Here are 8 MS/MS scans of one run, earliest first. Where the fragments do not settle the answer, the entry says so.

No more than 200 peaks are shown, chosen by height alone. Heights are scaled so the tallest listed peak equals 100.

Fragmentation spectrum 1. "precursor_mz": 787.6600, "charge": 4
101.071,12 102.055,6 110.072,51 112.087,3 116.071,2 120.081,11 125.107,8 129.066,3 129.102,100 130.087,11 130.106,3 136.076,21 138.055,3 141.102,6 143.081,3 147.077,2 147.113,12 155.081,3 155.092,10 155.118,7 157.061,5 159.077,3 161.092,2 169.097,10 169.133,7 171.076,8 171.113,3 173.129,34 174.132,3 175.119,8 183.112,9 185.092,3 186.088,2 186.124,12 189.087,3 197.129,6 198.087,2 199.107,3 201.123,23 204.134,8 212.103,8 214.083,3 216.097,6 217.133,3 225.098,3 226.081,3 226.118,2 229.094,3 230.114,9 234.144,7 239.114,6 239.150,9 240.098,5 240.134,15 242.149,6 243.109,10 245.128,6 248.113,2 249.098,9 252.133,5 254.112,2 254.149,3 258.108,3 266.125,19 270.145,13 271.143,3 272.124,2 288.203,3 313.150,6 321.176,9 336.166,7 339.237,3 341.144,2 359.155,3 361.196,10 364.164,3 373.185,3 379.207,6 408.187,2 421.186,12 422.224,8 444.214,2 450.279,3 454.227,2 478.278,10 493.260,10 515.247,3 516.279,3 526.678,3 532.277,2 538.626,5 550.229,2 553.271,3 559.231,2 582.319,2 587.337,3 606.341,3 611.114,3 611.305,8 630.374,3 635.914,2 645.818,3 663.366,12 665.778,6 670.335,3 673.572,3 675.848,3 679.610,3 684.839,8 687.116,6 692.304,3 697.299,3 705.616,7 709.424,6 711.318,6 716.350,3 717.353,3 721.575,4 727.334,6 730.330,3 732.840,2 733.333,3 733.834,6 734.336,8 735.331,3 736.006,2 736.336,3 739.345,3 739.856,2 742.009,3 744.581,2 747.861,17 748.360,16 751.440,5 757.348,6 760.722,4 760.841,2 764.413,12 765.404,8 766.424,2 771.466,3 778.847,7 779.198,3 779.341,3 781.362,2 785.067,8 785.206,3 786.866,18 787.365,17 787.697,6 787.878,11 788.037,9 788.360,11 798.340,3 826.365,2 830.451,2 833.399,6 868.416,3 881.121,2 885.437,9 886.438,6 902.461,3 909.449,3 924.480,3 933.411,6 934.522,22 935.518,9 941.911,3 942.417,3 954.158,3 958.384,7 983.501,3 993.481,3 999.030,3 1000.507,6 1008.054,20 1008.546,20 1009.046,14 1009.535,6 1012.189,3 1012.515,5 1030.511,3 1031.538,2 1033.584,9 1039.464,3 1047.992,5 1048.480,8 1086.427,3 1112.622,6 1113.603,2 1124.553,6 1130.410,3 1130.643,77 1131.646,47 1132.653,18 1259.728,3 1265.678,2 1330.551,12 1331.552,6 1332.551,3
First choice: LSSTTQN(+0.98)NTGKPATSSANQKPVGLTGLATSSK (confidence 30%) or LSSTTQNN(+0.98)TGKPATSSANQKPVGLTGLATSSK (confidence 30%) or LSSTTQ(+0.98)NNTGKPATSSANQKPVGLTGLATSSK (confidence 15%) or LSSTTQNNTGKPATSSANQKPVGLTGLATSSK with an M+1 precursor (confidence 10%)
Peak identities, taking the likeliest candidate: 129.102 = y1-H2O, 1130.643 = y12, 1131.646 = y12 M+1, 173.129 = a2, 201.123 = b2, 934.522 = y10, 1132.653 = y12 M+2, 270.145 = b3-H2O, 147.113 = y1, 764.413 = y8, 101.071 = imm Q, 663.366 = y7, 130.087 = y1-NH3, 493.260 = y5, 183.112 = b2-H2O, 935.518 = y10 M+1, 321.176 = y3, 1033.584 = y11, 422.224 = y4, 234.144 = y2, 242.149 = int(GLA), 1112.622 = y12-H2O, 1012.515 = y31³⁺ M+1, 254.149 = int(PVG), 515.247 = int(PATSSA), 130.106 = y1-H2O M+1, 954.158 = y29³⁺, 999.030 = y21-H2O²⁺, 733.333 = b7, 1012.189 = y31³⁺, 606.341 = y6, 174.132 = a2 M+1, 161.092 = y3²⁺

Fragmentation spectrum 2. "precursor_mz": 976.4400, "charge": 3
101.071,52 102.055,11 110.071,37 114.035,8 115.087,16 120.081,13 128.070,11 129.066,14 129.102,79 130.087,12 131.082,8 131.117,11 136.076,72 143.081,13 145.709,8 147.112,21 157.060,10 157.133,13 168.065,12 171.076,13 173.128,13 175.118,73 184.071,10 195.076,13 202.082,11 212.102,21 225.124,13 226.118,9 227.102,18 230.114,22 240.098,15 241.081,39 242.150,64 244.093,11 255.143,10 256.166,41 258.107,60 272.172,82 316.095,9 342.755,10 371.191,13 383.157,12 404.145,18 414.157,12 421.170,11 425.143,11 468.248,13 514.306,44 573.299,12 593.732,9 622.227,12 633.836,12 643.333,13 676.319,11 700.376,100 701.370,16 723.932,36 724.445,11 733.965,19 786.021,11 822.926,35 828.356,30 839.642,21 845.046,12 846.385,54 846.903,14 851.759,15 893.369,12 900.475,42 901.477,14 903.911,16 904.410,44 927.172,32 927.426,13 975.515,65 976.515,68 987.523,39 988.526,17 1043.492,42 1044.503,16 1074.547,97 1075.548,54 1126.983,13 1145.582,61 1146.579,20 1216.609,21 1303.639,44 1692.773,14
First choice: AAIQEYSTQEN(+0.98)GTDDSAASSSLGENKPR (confidence 98%)
Precursor error: -2.8 ppm | Bonds covered: 15 of 27
Peak identities: 700.376 = y6, 1074.547 = y10, 272.172 = y2, 175.118 = y1, 136.076 = imm Y, 242.150 = int(IQ), 1145.582 = y11, 258.107 = int(QE), 1075.548 = y10 M+1, 846.385 = y17²⁺, 101.071 = imm Q, 1303.639 = y13, 514.306 = y4, 900.475 = y8, 256.166 = b3, 987.523 = y9, 230.114 = int(TQ), 212.102 = int(TQ-H2O), 1216.609 = y12, 1146.579 = y11 M+1, 988.526 = y9 M+1, 903.911 = y18²⁺, 115.087 = a2, 240.098 = int(QE-H2O), 901.477 = y8 M+1, 371.191 = int(IQE), 143.081 = b2, 643.333 = y13-H2O²⁺, 573.299 = y11²⁺, 421.170 = int(QEY), 244.093 = int(EN), 102.055 = imm E, 676.319 = b6, 255.143 = y2-NH3

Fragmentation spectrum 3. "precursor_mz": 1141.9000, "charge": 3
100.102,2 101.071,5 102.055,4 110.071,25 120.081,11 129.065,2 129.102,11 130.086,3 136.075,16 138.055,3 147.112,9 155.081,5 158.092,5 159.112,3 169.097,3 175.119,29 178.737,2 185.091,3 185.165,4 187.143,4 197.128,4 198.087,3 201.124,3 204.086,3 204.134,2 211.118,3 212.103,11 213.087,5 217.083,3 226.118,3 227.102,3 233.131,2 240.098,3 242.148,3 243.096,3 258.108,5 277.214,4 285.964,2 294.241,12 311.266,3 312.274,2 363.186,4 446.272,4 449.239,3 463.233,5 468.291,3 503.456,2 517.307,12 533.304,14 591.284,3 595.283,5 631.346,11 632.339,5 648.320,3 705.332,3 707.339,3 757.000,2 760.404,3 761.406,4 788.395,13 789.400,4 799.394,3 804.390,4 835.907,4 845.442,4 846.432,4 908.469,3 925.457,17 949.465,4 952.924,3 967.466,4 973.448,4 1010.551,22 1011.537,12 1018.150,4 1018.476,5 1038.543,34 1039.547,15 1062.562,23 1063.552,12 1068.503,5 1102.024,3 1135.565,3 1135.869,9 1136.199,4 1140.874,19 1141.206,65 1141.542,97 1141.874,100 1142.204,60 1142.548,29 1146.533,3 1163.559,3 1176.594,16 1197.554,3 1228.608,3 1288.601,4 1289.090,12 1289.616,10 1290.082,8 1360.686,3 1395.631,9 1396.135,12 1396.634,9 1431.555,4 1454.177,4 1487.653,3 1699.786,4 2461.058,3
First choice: ARPASSFAHIPNYSNFSSQAINPGFLDSGTIR with an M+1 precursor (confidence 40%) or ARPASSFAHIPN(+0.98)YSNFSSQAINPGFLDSGTIR (confidence 35%) or ARPASSFAHIPNYSN(+0.98)FSSQAINPGFLDSGTIR (confidence 10%) or ARPASSFAHIPNYSNFSSQ(+0.98)AINPGFLDSGTIR (confidence 5%)
Peak identities, taking the likeliest candidate: 1038.543 = b10, 175.119 = y1, 110.071 = imm H, 1062.562 = y10, 1010.551 = a10, 925.457 = b9, 136.075 = imm Y, 1176.594 = y11, 1039.547 = b10 M+1, 533.304 = y5, 788.395 = b8, 120.081 = imm F, 1135.869 = precursor-NH3³⁺, 101.071 = imm Q, 463.233 = b9²⁺, 158.092 = y1-NH3, 446.272 = y4, 789.400 = b8 M+1, 761.406 = y7, 1136.199 = precursor-NH3³⁺ M+1, 648.320 = y6, 760.404 = a8, 908.469 = y8, 1135.565 = precursor-H2O³⁺, 211.118 = b2-NH3, 233.131 = b5-H2O²⁺

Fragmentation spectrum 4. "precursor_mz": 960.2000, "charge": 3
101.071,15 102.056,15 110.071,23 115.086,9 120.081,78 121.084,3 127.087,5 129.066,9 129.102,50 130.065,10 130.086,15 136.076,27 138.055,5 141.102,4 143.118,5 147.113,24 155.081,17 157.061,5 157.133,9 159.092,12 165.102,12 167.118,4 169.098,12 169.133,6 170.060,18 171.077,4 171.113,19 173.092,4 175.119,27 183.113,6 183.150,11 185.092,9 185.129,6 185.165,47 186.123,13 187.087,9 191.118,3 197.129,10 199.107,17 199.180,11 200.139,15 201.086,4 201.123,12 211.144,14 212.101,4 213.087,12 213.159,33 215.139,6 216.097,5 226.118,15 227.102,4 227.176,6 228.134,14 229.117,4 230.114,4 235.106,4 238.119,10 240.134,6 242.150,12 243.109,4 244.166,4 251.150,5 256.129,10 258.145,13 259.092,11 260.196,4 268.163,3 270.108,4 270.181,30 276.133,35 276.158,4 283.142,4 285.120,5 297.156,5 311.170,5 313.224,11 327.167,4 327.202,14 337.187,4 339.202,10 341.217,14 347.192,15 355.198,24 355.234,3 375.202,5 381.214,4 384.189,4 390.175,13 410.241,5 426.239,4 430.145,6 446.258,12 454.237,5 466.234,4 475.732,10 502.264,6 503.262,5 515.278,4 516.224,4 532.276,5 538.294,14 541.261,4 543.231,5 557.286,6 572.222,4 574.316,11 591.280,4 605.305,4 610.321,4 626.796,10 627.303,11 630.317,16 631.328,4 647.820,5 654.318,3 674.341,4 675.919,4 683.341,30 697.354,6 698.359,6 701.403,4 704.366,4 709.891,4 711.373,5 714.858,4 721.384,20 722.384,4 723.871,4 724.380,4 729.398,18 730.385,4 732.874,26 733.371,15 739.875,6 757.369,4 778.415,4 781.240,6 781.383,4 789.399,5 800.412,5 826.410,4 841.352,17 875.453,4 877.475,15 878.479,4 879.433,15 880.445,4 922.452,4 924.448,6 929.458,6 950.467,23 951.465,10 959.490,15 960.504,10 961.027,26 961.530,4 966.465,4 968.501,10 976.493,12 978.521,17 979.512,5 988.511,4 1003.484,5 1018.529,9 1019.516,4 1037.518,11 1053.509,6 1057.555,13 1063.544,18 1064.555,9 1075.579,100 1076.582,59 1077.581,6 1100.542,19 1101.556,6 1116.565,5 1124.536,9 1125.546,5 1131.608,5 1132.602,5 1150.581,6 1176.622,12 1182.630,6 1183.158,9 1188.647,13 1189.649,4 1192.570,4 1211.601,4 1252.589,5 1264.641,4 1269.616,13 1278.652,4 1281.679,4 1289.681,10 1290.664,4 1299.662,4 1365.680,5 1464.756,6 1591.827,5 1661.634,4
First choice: VLGASSPEARPAQEALLLPTGVFQVAEK (confidence 90%)
Precursor error: +6.3 ppm | Bonds covered: 18 of 27
Peak identities: 1075.579 = y10, 120.081 = imm F, 1076.582 = y10 M+1, 129.102 = y1-H2O, 185.165 = a2, 213.159 = b2, 270.181 = b3, 732.874 = b15²⁺, 147.113 = y1, 355.198 = int(PTGV), 721.384 = y6, 978.521 = y9, 877.475 = y8, 101.071 = imm Q, 347.192 = y3, 733.371 = b15²⁺ M+1, 130.086 = y1-NH3, 102.056 = imm E, 538.294 = y10²⁺, 341.217 = b4, 258.145 = y2-H2O, 1188.647 = y11, 1057.555 = y10-H2O, 446.258 = y4, 242.150 = int(LGA), 313.224 = a4, 574.316 = y5, 130.065 = y2-NH3²⁺, 968.501 = b10, 256.129 = int(PTG), 238.119 = int(PTG-H2O), 1464.756 = b15, 1182.630 = y22²⁺, 502.264 = int(PTGVF), 1077.581 = y10 M+2, 697.354 = b14²⁺, 557.286 = y5-NH3, 454.237 = int(PEAR), 216.097 = int(GAS), 375.202 = int(VFQ), 297.156 = int(PAQ), 410.241 = b5-H2O, 610.321 = int(PAQEAL), 704.366 = y6-NH3, 723.871 = b15-H2O²⁺, 878.479 = y8 M+1, 722.384 = y6 M+1, 276.158 = y2, 1264.641 = b13, 1189.649 = y11 M+1, 515.278 = b6, 121.084 = imm F M+1

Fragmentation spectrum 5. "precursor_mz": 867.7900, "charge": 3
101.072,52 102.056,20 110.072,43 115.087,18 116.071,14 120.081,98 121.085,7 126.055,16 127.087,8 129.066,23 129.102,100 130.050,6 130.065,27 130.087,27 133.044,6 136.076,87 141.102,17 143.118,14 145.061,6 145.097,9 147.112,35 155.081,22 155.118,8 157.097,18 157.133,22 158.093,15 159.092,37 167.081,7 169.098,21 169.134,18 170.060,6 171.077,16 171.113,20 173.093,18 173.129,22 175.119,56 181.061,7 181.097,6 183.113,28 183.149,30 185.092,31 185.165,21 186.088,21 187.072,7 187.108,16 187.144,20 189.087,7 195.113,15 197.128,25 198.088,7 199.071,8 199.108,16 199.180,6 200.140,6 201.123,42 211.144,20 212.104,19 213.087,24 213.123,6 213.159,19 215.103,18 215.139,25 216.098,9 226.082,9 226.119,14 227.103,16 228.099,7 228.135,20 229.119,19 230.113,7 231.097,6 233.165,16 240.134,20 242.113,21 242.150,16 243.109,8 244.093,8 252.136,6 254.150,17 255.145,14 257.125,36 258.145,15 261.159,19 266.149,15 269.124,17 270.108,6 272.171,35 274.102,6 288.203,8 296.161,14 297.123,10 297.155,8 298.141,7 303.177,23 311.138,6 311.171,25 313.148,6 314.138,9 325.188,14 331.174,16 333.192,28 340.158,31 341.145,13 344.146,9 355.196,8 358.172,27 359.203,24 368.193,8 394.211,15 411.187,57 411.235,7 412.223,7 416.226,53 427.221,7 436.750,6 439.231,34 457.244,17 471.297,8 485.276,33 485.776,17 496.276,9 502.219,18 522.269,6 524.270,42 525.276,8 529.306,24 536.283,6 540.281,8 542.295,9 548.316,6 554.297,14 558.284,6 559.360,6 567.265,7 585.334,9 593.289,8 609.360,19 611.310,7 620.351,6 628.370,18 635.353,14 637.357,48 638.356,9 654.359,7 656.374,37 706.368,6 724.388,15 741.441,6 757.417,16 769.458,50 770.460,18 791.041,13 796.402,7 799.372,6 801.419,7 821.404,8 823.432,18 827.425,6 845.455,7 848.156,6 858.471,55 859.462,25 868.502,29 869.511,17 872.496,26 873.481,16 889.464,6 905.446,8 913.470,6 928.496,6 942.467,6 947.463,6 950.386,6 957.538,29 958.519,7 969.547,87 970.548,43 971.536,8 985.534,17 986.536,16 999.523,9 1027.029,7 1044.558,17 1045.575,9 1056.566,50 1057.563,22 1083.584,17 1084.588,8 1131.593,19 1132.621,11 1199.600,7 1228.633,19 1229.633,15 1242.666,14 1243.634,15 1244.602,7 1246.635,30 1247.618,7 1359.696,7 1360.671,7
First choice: KGGGTALAIVTSGELDSSVTEVLGSPR (confidence 90%)
Precursor error: -6.7 ppm | Bonds covered: 16 of 26
Peak identities: 175.119 = y1, 858.471 = y8, 416.226 = y4, 769.458 = b9, 1056.566 = y21-H2O²⁺, 656.374 = b8, 272.171 = y2, 1246.635 = y12, 957.538 = y9, 359.203 = y3, 529.306 = y5, 242.113 = int(GSP), 169.098 = b2-NH3, 240.134 = int(LGS-H2O), 102.056 = imm E, 212.104 = int(GTA-H2O), 1228.633 = y12-H2O, 1131.593 = y11, 628.370 = y6, 770.460 = b9 M+1, 1044.558 = y10, 757.417 = y7, 1229.633 = y12-H2O M+1, 258.145 = int(LGS), 158.093 = y1-NH3, 255.145 = y2-NH3, 226.119 = b3-NH3, 1242.666 = b14, 585.334 = b7, 216.098 = int(GGT), 355.196 = int(LGSP), 198.088 = int(GGT-H2O), 1359.696 = y13, 230.113 = int(GTA), 274.102 = int(SGE), 548.316 = b13-H2O²⁺

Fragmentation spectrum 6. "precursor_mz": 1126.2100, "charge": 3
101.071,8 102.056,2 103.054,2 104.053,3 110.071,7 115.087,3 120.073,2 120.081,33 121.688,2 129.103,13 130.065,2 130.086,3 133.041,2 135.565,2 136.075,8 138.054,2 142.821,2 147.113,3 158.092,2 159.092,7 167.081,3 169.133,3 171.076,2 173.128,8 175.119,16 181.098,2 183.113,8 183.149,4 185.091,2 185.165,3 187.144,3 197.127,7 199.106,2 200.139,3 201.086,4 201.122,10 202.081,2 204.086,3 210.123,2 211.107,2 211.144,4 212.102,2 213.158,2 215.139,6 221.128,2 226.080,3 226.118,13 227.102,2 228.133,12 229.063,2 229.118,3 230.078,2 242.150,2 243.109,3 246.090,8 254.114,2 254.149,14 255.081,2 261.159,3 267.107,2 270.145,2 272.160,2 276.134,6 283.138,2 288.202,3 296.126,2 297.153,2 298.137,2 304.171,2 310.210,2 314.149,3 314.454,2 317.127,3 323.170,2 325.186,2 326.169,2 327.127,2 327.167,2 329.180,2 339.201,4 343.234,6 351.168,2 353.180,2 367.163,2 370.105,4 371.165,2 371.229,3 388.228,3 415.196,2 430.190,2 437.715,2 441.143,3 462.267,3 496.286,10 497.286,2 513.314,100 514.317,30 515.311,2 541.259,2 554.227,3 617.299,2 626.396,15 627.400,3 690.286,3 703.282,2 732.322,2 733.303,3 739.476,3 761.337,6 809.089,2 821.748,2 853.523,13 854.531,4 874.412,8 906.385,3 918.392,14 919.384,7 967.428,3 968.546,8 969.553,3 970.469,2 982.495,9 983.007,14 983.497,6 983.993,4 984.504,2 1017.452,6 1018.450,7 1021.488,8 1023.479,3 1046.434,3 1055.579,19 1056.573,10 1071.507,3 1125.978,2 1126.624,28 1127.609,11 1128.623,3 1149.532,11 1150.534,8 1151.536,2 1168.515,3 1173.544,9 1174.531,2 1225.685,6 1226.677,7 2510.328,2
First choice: (+43.01)-MNAEEDSEEM(+15.99)PSLLTSTVQVASDNLIPQIR (confidence 50%) or (+43.01)-M(+15.99)NAEEDSEEMPSLLTSTVQVASDNLIPQIR (confidence 40%)
The peaks do not settle the modification site.
Peak identities, taking the likeliest candidate: 513.314 = y4, 514.317 = y4 M+1, 1055.579 = y9, 175.119 = y1, 626.396 = y5, 853.523 = y7, 496.286 = y4-NH3, 101.071 = imm Q, 968.546 = y8, 1225.685 = y11, 854.531 = y7 M+1, 339.201 = int(IPQ), 288.202 = y2, 104.053 = imm M, 627.400 = y5 M+1, 969.553 = y8 M+1, 739.476 = y6, 430.190 = int(SDNL), 329.180 = int(TVQ), 158.092 = y1-NH3, 497.286 = y4-NH3 M+1, 102.056 = imm E

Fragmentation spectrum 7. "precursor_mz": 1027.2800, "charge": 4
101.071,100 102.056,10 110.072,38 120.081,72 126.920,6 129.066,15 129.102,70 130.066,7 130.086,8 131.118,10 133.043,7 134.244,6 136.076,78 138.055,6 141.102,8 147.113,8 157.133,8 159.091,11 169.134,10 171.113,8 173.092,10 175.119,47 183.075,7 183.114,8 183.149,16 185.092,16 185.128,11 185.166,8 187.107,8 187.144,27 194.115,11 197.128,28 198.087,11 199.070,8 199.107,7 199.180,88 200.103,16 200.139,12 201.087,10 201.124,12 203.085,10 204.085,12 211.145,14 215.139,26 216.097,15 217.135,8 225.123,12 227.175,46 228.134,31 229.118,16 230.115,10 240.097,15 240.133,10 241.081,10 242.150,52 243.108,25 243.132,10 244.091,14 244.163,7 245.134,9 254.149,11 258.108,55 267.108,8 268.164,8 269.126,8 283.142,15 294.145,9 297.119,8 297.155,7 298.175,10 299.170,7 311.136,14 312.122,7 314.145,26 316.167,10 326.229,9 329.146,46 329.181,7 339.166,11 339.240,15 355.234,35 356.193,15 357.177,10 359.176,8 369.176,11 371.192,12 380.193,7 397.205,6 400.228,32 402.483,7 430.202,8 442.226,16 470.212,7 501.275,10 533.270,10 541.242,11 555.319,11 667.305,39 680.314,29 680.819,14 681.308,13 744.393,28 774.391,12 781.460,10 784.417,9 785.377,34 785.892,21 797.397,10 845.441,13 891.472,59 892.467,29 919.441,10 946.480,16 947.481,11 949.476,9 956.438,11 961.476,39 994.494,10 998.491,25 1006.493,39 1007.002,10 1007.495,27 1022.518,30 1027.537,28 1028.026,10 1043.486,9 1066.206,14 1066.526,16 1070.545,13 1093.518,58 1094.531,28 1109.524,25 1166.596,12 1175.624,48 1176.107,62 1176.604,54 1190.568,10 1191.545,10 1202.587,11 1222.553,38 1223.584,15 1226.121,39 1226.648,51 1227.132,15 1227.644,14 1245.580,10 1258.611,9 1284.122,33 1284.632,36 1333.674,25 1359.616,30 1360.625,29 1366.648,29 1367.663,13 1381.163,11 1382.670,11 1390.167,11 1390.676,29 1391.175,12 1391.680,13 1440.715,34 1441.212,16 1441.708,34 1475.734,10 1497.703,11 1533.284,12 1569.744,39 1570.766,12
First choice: ILQEAQNLMALTNVDTPLKGGLNTPLHESDFSGVTPQR with an M+1 precursor (confidence 30%) or ILQEAQN(+0.98)LMALTNVDTPLKGGLNTPLHESDFSGVTPQR (confidence 20%) or ILQEAQ(+0.98)NLMALTNVDTPLKGGLNTPLHESDFSGVTPQR (confidence 15%) or ILQEAQNLMALTN(+0.98)VDTPLKGGLNTPLHESDFSGVTPQR (confidence 15%)
Peak identities, taking the likeliest candidate: 101.071 = imm Q, 199.180 = a2, 120.081 = imm F, 891.472 = y8, 1093.518 = y10, 1175.624 = y22²⁺, 175.119 = y1, 329.146 = int(QEA), 227.175 = b2, 1006.493 = y9, 1226.121 = y23²⁺, 1569.744 = y14, 1222.553 = y11, 110.072 = imm H, 355.234 = b3, 1440.715 = y27²⁺, 1441.708 = y27²⁺ M+2, 785.377 = y14²⁺, 400.228 = y3, 228.134 = int(GGL), 1359.616 = y12, 1022.518 = precursor-H2O⁴⁺, 680.314 = y12²⁺, 1360.625 = y12 M+1, 1094.531 = y10 M+1, 744.393 = y7, 1007.495 = y9 M+1, 314.145 = int(AQN), 998.491 = y28³⁺, 1441.212 = y27²⁺ M+1, 442.226 = int(LQEA), 339.240 = int(PLK), 356.193 = int(QNL), 311.136 = int(QEA-H2O), 680.819 = y12²⁺ M+1, 1070.545 = y20²⁺, 371.192 = int(LQE), 1166.596 = y22-H2O²⁺, 555.319 = b5, 1381.163 = y26-H2O²⁺, 501.275 = y4, 797.397 = b7, 316.167 = int(LMA), 298.175 = int(VTP), 102.056 = imm E, 949.476 = y17²⁺, 359.176 = int(NLM), 380.193 = int(LHE), 329.181 = y6²⁺

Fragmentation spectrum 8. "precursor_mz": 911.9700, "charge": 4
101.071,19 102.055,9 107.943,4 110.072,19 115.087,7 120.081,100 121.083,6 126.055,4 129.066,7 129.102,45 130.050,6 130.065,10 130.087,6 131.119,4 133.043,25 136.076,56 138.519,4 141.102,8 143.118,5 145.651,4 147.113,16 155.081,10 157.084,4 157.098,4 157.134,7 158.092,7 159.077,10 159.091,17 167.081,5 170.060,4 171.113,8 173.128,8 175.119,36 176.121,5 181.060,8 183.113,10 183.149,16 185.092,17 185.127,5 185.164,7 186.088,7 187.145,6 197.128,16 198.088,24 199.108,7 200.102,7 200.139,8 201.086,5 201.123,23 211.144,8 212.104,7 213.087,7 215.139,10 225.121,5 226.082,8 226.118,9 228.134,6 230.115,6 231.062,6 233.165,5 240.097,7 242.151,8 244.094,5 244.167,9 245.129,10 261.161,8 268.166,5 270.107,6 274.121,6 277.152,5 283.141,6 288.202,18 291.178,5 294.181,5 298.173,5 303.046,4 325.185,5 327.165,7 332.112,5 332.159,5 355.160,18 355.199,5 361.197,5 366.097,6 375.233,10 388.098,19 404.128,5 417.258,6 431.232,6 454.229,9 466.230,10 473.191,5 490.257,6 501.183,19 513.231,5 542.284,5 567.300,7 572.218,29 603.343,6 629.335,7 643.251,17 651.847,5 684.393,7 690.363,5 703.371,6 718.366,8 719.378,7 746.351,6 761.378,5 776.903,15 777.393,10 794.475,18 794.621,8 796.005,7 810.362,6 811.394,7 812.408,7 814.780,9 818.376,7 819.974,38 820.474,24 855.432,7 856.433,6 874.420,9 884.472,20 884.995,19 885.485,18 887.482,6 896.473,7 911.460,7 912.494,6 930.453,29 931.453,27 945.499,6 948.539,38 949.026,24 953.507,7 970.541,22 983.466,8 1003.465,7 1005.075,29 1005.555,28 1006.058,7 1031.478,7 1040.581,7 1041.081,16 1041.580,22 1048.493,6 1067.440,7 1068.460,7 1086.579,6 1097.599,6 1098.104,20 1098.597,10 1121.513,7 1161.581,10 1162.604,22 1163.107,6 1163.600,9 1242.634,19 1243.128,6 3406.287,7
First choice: FLRPDGTC(+57.02)TLC(+57.02)ENALQEGTLQRLPLALTNWR with an M+1 precursor (confidence 35%) or FLRPDGTC(+57.02)TLC(+57.02)ENALQ(+0.98)EGTLQRLPLALTNWR (confidence 30%) or FLRPDGTC(+57.02)TLC(+57.02)ENALQEGTLQ(+0.98)RLPLALTNWR (confidence 20%)
Peak identities, taking the likeliest candidate: 120.081 = imm F, 819.974 = y14²⁺, 948.539 = y16²⁺, 175.119 = y1, 1005.075 = y17²⁺, 133.043 = imm C(cam), 820.474 = y14²⁺ M+1, 970.541 = y8, 1041.580 = y18²⁺ M+2, 1098.104 = y19²⁺ M+1, 101.071 = imm Q, 159.091 = imm W, 1041.081 = y18²⁺ M+1, 1098.597 = y19²⁺ M+2, 1161.581 = b10, 102.055 = imm E, 261.161 = b2, 1003.465 = b17²⁺, 1040.581 = y18²⁺, 684.393 = y11²⁺, 629.335 = b5, 158.092 = y1-NH3, 953.507 = y8-NH3, 1031.478 = b9-NH3, 818.376 = b14²⁺, 1048.493 = b9, 1097.599 = y19²⁺, 417.258 = b3, 121.083 = imm F M+1, 270.107 = int(PDG), 361.197 = y2, 233.165 = a2, 176.121 = y1 M+1, 404.128 = int(C(+57.02)EN)

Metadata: The sample was prepared from Homo sapiens. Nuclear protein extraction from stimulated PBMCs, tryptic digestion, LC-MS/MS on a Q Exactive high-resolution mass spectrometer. Experimental condition: material: peripheral blood mononuclear cells; treatment: inflammatory stimulation; extract: nuclear proteins; method: Q Exactive LC-MS/MS. Cleavage enzyme: trypsin. Frag. method: HCD.